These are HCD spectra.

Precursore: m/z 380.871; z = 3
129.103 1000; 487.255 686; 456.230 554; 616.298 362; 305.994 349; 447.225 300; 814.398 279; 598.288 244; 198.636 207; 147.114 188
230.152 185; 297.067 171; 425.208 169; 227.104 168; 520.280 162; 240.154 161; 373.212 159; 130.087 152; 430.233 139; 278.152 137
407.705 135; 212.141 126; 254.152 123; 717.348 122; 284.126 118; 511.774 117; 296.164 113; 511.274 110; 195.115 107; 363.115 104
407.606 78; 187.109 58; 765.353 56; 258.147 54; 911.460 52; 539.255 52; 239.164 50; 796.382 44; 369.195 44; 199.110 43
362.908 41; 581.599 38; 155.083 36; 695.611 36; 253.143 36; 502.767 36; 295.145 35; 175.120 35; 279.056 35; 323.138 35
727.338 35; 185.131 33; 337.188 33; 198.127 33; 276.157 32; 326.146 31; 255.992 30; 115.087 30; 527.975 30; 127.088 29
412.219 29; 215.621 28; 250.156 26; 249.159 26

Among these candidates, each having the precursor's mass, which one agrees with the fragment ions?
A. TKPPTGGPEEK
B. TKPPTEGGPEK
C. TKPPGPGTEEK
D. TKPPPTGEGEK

B
For the b and y ions, the match counts are 10 for A, 15 for B, 9 for C and 9 for D.

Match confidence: confident, 99%
Fragment ions:
127.088 → int(GP-CO)
129.103 → y1-H2O
130.087 → y1-NH3
147.114 → y1
155.083 → int(GP)
187.109 → y3²⁺
195.115 → int(PP)
199.110 → int(PT)
212.141 → b2-H2O
215.621 → y4²⁺
227.104 → int(PE)
230.152 → b2
254.152 → b5-H2O²⁺
258.147 → y2-H2O
276.157 → y2
278.152 → int(PPT-H2O)
284.126 → int(GPE)
296.164 → int(PPT)
373.212 → y3
407.705 → y8²⁺
412.219 → y4-H2O
425.208 → int(PPTE)
430.233 → y4
447.225 → y9-H2O²⁺
456.230 → y9²⁺
487.255 → y5
511.274 → y10-H2O²⁺
511.774 → y10-H2O²⁺ M+1
520.280 → y10²⁺
539.255 → int(PPTEGG)
598.288 → y6-H2O
616.298 → y6
717.348 → y7
814.398 → y8
911.460 → y9